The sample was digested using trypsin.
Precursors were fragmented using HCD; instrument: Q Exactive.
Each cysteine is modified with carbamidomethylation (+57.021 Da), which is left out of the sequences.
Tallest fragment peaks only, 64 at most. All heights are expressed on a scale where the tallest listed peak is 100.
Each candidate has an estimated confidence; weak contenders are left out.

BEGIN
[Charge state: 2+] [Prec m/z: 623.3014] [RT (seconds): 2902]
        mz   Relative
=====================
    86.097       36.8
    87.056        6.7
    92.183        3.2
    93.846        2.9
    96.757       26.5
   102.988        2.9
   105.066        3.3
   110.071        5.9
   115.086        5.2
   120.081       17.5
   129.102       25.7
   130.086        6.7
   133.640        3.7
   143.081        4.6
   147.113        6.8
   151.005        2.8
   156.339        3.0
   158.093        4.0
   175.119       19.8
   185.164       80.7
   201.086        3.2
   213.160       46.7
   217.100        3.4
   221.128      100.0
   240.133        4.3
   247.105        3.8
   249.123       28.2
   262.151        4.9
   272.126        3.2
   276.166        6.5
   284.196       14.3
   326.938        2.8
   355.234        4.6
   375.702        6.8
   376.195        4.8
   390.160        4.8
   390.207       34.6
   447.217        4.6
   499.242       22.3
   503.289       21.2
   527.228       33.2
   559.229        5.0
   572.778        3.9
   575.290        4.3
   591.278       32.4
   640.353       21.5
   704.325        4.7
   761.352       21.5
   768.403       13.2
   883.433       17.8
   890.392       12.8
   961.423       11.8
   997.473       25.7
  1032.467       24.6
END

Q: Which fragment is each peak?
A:
L/I immonium: 86.10
N immonium: 87.06
H immonium: 110.07
F immonium: 120.08
y1-NH3: 158.09
y1: 175.12
a2: 221.13
b2: 249.12
y2: 276.17
y6-H2O++: 375.70
y6-NH3++: 376.20
y3: 390.21
y8++: 499.24
y4: 503.29
b9-H2O++: 527.23
y9++: 572.78
y5: 640.35
y6: 768.40
y7: 883.43
y8: 997.47

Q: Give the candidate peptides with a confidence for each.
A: TFNDQHINTR
Reliability: near certain, 99%

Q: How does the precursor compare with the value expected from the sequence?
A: Expected m/z 623.3022; deviation -1.2 ppm.

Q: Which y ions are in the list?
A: y1, y2, y3, y4, y5, y6, y7, y8 and y9.

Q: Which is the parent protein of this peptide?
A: Coatomer subunit gamma (TRIADDRAFT_55337, B3RUL7, Trichoplax adhaerens), residues 34 to 43.

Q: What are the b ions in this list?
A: b2.